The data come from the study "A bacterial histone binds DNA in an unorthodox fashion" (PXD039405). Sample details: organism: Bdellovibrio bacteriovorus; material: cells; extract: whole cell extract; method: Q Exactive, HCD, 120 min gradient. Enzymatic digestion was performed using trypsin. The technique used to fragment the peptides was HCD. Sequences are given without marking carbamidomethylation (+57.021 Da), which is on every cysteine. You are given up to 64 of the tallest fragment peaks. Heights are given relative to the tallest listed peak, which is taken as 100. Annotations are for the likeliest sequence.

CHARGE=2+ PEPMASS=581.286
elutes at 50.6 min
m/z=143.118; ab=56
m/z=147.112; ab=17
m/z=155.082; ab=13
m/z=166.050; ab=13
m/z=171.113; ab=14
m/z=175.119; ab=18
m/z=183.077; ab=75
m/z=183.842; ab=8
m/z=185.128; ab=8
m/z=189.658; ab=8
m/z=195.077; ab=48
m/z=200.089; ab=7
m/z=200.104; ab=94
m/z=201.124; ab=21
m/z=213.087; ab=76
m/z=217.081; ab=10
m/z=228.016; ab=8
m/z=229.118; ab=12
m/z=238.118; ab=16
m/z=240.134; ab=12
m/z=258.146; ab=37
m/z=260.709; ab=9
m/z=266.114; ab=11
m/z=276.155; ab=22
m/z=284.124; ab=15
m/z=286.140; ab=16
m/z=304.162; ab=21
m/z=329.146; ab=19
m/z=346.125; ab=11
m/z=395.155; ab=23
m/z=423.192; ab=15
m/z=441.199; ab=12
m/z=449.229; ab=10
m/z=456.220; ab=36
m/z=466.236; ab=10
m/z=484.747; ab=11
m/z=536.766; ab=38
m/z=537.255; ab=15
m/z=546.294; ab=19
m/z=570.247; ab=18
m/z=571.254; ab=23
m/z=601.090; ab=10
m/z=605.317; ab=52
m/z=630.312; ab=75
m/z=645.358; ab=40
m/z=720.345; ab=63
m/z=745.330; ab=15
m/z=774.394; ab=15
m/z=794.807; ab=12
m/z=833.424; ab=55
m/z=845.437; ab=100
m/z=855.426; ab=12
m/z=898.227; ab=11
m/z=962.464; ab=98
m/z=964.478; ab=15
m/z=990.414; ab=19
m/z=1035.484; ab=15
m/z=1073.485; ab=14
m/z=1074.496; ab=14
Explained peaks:
| m/z | ion |
|---|---|
| 147.112 | y1 |
| 183.077 | b2-NH3 |
| 200.104 | b2 |
| 258.146 | y2-H2O |
| 276.155 | y2 |
| 329.146 | b3 |
| 346.125 | DTE internal |
| 536.766 | y9-H2O^2+ |
| 537.255 | y9-NH3^2+ |
| 605.317 | y5 |
| 720.345 | y6 |
| 833.424 | y7 |
| 962.464 | y8 |
| 1073.485 | y9-NH3 |
| 1074.496 | y9-NH3 M+1 |
Candidates:
  AQEIDTEVEK 0.99
Theoretical neutral mass: 1160.5561 Da
Bonds covered: 6 of 9
Source protein: ATP-dependent zinc metalloprotease FtsH 1 (ftsH1, Q6MLS7)
Position in protein: 551-560
Stretches of unproven order: A1-Q2, T6-V8